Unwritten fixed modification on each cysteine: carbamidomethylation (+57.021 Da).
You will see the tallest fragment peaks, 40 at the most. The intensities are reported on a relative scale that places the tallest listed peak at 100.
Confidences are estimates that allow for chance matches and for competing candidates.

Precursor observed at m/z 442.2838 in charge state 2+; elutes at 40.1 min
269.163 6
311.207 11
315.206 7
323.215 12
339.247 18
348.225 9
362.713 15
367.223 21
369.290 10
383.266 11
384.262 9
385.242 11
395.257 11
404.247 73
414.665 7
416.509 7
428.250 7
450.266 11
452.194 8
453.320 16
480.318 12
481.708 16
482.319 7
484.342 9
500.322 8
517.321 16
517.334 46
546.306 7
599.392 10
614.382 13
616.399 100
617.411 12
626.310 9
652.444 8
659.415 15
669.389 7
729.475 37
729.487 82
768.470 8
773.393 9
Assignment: GPLVIGLSK
Certainty: 0.98
Chemical formula: C41H74N10O11
Calculated monoisotopic mass: 882.5539 Da
Backbone bonds with an ion: 4 of 8
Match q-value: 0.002
Protein's organism: Candidatus Lokiarchaeum
Residues whose order the peaks leave open: G1-P2, G6-K9
Marked peaks: y4+ = 404.247, y5+ = 517.334, y6+ = 616.399, y7+ = 729.487, b5+ = 480.318, internal-LVIG = 383.266

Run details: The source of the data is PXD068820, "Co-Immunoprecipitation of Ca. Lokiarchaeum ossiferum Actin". The material is from Candidatus Lokiarchaeum ossiferum. Experimental condition: material: formaldehyde-crosslinked cell lysate; treatment: IgG beads (control); extract: immunoprecipitation, on-bead digest. The peptides come from proteins digested with trypsin. MS/MS acquired on timsTOF HT.